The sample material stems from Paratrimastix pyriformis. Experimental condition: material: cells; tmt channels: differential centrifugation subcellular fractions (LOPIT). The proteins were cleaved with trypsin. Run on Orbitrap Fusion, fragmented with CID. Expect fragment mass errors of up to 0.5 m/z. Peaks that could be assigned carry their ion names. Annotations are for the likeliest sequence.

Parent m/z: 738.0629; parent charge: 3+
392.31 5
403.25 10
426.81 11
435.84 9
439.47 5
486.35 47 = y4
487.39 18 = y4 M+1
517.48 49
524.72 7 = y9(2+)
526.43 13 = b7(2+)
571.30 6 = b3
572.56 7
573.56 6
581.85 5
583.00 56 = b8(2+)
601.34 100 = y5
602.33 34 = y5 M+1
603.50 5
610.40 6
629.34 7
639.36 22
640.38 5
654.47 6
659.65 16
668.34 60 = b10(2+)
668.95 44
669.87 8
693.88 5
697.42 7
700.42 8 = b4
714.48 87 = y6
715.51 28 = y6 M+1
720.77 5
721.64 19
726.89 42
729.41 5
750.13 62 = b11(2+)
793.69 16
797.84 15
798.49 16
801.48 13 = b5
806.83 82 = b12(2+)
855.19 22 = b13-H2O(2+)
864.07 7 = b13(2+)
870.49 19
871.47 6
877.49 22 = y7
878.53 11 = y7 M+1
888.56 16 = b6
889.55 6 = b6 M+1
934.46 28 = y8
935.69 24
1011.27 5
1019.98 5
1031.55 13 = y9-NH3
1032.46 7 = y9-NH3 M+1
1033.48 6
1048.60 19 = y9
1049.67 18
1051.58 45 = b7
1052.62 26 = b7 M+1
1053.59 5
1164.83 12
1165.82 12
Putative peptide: (+229.16)-LLDETSYLNGYIDPLTR
P(correct): 0.99
Alternative assignments: none
Theoretical neutral mass: 2211.1626 Da | Precursor error: +1.9 ppm | Matched intensity: 64% | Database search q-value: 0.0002 | Organism: Paratrimastix pyriformis | Precursor neutral mass: 2211.167 Da | Order taken from the database: L1-D3, P14-R17